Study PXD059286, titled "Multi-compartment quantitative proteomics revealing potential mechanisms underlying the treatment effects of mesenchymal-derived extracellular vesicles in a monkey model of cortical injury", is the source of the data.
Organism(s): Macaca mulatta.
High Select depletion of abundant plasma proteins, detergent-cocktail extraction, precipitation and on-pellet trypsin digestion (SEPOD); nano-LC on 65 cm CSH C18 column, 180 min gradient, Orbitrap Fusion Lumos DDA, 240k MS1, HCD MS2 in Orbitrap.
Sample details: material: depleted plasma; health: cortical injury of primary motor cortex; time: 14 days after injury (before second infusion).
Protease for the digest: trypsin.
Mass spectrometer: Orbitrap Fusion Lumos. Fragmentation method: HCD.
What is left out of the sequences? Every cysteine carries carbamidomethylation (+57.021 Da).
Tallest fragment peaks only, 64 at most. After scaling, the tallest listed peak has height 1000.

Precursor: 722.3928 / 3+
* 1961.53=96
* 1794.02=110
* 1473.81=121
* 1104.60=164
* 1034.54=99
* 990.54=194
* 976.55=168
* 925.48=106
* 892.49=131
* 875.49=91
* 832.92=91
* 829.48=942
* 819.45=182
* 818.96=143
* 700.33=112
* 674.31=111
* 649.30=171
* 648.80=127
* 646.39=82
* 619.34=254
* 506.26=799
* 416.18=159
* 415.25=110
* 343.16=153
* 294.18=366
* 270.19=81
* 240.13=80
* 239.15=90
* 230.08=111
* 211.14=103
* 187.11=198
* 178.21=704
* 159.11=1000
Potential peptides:
  SVNDLYIQKQFPILPDFK (high)
Calculated mass: 2164.1568 Da
Precursor mass error: -0.1 ppm
Share of listed intensity explained: 65%
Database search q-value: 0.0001
Source protein: Heparin cofactor 2 (SERPIND1, F6XIG8)
Position in protein: 220-237
Species: Macaca mulatta
Measured neutral mass: 2164.157 Da
Identified fragments: {"159.11": "a2", "829.48": "y7", "506.26": "y4", "294.18": "y2", "619.34": "y5", "187.11": "b2", "976.55": "y8", "1104.60": "y9", "416.18": "b4", "343.16": "internal-NDL", "818.96": "y13++", "230.08": "internal-ND", "674.31": "b6-H2O", "415.25": "y7++", "211.14": "internal-PI", "875.49": "y14++"}